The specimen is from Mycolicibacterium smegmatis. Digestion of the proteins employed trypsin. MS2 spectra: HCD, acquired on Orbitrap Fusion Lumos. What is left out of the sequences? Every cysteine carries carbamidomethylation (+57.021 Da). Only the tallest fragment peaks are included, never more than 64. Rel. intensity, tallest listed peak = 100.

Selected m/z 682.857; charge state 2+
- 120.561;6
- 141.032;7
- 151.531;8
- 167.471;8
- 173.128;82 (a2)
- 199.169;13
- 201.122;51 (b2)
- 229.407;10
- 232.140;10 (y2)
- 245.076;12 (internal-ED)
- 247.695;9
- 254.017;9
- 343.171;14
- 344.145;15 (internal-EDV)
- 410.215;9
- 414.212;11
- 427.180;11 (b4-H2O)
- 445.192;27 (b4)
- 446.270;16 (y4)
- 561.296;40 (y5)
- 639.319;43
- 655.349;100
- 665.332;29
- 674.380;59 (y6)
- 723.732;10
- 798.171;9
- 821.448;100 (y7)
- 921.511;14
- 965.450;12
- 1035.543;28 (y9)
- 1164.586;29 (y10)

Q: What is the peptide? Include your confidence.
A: {"SLEDVFLDLTGR": "99%"}

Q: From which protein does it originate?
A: ABC transporter ATP-binding protein (MSMEI_3040, I7GAI5), residues 307 to 318.

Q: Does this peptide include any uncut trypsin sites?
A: Count: 0.

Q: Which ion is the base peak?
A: For m/z 821.448, the assignment is y7: the last 7 residues (FLDLTGR), charge 1+.

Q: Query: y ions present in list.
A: y2, y4, y5, y6, y7, y9 and y10.